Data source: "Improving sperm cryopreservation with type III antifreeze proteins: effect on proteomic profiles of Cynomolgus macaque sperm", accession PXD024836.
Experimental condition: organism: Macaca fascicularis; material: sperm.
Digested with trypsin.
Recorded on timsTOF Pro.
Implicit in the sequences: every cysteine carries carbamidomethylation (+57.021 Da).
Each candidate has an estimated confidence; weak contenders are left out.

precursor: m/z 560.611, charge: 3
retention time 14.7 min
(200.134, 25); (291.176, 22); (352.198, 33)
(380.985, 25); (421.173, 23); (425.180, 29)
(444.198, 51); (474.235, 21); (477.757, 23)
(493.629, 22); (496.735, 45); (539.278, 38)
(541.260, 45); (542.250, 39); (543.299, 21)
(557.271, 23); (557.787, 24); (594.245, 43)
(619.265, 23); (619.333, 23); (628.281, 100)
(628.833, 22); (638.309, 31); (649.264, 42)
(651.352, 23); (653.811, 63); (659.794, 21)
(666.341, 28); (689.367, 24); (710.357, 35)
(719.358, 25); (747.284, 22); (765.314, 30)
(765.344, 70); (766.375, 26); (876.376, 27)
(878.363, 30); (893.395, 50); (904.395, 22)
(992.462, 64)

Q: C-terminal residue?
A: Lysine, symbol K.

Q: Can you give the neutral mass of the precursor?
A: 1678.811 Da. Working: subtract the proton mass 1.00728 from the m/z, then multiply by 3.

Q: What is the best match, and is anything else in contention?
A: LM(+15.99)ISNIVQHSPHCK
Probability: 99%

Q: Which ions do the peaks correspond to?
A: 444.198 y3, 496.735 y8^2, 539.278 p-64^3, 557.271 b5-18, 628.281 y5, 653.811 y11^2, 710.357 y12^2, 765.344 y6, 876.376 y7-17, 893.395 y7, 992.462 y8

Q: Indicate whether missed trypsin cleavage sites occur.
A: Count: 0.

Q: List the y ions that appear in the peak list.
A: y3, y5, y6, y7, y8, y11 and y12.

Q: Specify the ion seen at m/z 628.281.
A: The ion y5 accounts for m/z 628.281: the last 5 residues (SPHCK), charge 1+.